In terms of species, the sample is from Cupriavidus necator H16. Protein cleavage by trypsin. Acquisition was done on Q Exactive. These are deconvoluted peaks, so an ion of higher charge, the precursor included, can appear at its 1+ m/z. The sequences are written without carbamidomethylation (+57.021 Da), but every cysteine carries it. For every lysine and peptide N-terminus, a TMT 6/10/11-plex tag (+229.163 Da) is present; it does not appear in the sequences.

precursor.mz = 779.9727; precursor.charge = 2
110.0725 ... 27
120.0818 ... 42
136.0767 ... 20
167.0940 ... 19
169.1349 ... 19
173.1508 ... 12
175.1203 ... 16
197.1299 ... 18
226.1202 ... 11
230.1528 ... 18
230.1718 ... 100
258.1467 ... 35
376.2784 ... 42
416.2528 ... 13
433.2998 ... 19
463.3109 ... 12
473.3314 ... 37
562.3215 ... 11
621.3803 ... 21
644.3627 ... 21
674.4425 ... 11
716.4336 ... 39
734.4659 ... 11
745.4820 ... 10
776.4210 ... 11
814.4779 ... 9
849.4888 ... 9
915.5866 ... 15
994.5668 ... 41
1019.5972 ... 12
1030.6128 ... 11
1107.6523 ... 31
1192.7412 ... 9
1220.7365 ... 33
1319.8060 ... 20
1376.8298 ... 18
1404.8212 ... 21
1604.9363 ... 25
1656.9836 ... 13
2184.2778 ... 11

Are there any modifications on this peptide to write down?
Nope.

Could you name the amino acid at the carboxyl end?
Residue: lysine (K).

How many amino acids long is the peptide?
Its length is 11 residues.

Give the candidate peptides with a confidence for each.
#1 WIDGIAGLAGK: 0.99

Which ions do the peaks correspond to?
tag ion	230.1718
y1	376.2784
b3	644.3627
y2	433.2998
y8	915.5866
b1	416.2528
y9	1030.6128
y5	674.4425
y6	745.4820
b5	814.4779